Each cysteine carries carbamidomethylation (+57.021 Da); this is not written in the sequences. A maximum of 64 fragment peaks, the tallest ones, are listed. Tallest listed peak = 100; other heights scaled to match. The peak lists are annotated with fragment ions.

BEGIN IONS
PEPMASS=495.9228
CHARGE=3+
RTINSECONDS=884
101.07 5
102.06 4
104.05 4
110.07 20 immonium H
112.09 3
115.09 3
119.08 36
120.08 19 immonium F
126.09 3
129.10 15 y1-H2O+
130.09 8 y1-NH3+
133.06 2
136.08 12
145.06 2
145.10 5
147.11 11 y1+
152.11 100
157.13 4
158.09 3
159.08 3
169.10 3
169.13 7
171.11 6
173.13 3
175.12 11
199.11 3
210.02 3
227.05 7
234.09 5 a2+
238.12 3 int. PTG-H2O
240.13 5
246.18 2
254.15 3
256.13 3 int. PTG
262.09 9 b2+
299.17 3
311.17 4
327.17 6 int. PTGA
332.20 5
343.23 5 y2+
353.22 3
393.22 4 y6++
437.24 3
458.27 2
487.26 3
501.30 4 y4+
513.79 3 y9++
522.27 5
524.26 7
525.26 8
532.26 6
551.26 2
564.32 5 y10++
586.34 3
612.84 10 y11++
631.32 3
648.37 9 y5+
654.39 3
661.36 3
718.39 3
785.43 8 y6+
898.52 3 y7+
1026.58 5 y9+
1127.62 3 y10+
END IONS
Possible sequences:
1. TCPTGAIHFGTK[Crotonyl]K	0.99
Modified residues: crotonylation on K12 | Elemental formula: C66H104N18O19S | Precursor mass error: +1.3 ppm | Explained intensity: 34% | Protein: Formate dehydrogenase, nitrate-inducible, iron-sulfur subunit (fdnH, P0AAJ3) | Residues: 178-190 | Protein's organism: Escherichia coli

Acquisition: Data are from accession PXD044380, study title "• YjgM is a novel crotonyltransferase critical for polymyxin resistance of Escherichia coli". The biological material was derived from Escherichia coli. Whole-cell protein digested with trypsin; crotonyl-lysine peptides enriched with anti-crotonyl resin; nanoLC on a 15 cm C18 column with a 40 min gradient; NSI Q Exactive Plus MS/MS. The sample: material: whole-cell protein; genotype: wild type; extract: crotonyl-lysine peptide enrichment. The digest was prepared with trypsin. Acquired with HCD fragmentation.